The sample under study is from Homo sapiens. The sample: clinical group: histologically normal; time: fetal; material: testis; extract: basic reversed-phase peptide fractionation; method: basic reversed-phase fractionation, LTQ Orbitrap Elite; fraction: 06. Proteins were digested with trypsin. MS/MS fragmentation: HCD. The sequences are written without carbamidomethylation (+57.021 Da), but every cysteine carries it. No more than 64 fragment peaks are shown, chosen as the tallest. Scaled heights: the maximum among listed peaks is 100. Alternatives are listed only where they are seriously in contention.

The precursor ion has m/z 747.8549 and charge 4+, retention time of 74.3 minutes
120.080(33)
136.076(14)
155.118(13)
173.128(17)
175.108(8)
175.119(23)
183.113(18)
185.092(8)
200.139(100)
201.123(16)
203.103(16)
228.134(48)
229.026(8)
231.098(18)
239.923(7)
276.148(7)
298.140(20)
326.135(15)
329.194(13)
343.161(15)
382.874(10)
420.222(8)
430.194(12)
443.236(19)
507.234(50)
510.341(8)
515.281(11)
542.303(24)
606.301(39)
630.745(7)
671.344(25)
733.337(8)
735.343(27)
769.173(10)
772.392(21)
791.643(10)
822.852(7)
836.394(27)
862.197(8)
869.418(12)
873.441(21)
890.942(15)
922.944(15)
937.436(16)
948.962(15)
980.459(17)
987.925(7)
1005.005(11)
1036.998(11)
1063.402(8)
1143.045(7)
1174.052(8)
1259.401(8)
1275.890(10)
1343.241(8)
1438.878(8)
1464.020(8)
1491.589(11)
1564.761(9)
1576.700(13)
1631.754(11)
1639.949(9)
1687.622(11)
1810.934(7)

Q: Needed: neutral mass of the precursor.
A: 2987.390 Da; that is (m/z − 1.00728) times 4.

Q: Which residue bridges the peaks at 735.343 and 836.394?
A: Between the peaks lies a gap of 101.051, matching threonine (T), for which the residue mass is 101.048.

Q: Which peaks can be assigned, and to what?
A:
- a(2), 200.139
- y(4), 507.234
- b(2), 228.134
- y(5), 606.301
- imm F, 120.080
- y(7), 836.394
- y(6), 735.343
- y(6)-CH4SO, 671.344
- y(5)-CH4SO, 542.303
- y(1), 175.119
- y(7)-CH4SO, 772.392
- y(8)-CH4SO, 873.441
- y(4)-CH4SO, 443.236
- int TE, 231.098
- int SL-H2O, 183.113
- y(16)(2+), 980.459
- int SL-CO, 173.128
- int SL, 201.123
- int TT, 203.103
- y(8), 937.436
- b(3)-NH3, 326.135
- b(3), 343.161
- y(15)(2+), 922.944
- y(3)-CH4SO, 329.194
- b(4), 430.194
- y(17)(2+), 1036.998
- y(17)-CH4SO(2+), 1005.005
- int TT-H2O, 185.092
- int TT-CO, 175.108

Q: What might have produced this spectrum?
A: NLDSLEEDLDFLRDQFTTTEVNM(+15.99)AR
Confidence in the match: confident